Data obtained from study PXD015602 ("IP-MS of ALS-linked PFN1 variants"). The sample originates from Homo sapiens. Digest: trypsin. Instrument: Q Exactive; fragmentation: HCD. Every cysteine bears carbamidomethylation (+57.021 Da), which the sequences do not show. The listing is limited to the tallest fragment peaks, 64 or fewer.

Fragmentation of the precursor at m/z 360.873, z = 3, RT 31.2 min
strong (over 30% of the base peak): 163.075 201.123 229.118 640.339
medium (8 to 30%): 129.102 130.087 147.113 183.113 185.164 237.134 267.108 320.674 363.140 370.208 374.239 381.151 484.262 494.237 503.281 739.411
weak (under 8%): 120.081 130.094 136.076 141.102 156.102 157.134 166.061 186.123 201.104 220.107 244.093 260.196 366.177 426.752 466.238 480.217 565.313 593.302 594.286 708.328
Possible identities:
  LDIVHENLK, probability 0.99
Mods: none; Share of listed intensity explained: 76%; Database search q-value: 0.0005; From protein: Cyclin-dependent kinase 17 (CDK17, Q00537); Protein's organism: Homo sapiens; Order taken from the database: none
Fragment assignments:
129.102 y1-H2O
130.087 y1-NH3
147.113 y1
201.123 a2
229.118 b2
237.134 int(VH)
244.093 int(EN)
260.196 y2
267.108 int(HE)
320.674 y5++
363.140 int(HEN-H2O)
366.177 int(VHE)
370.208 y6++
374.239 y3
381.151 int(HEN)
426.752 y7++
480.217 int(VHEN)
484.262 y8++
494.237 int(HENL)
503.281 y4
640.339 y5
739.411 y6